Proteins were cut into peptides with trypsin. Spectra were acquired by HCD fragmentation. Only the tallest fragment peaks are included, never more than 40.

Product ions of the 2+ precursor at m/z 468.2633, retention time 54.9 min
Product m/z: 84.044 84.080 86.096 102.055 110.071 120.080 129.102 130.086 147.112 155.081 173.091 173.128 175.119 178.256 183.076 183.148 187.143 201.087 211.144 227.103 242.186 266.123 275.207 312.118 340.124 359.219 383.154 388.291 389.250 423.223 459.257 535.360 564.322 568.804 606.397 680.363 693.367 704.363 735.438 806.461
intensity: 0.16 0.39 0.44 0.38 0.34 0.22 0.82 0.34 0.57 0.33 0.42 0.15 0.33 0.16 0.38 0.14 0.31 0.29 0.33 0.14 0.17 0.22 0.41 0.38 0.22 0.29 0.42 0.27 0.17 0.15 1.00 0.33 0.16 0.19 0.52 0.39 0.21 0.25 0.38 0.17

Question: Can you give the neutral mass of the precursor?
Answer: (m/z − 1.00728) × 2 = 934.512 Da.

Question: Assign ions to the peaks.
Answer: 147.112 is y1 +K, 275.207 is y2 +K, 388.291 is y3 +L, 535.360 is y4 +F, 606.397 is y5 +A, 735.438 is y6 +E, 201.087 is b2 +EA, 129.102 is y1-H2O, 130.086 is y1-NH3, 359.219 is y6-H2O++, 183.076 is b2-H2O, 312.118 is b3-H2O, 383.154 is b4-H2O, 102.055 is a1, 173.091 is a2, 459.257 is precursor-H2O++, 242.186 is int LK, 84.044 is imm. E-H2O, 84.080 is imm. K-NH3, 86.096 is imm. L/I, 120.080 is imm. F

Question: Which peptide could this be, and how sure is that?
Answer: EAEAFLKK
Confidence in the match: almost certain

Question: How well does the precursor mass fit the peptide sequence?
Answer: Calculated m/z: 468.2635; error: -0.4 ppm.

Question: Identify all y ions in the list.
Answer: y1, y2, y3, y4, y5 and y6.

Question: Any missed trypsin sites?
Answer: 1 missed, following K7.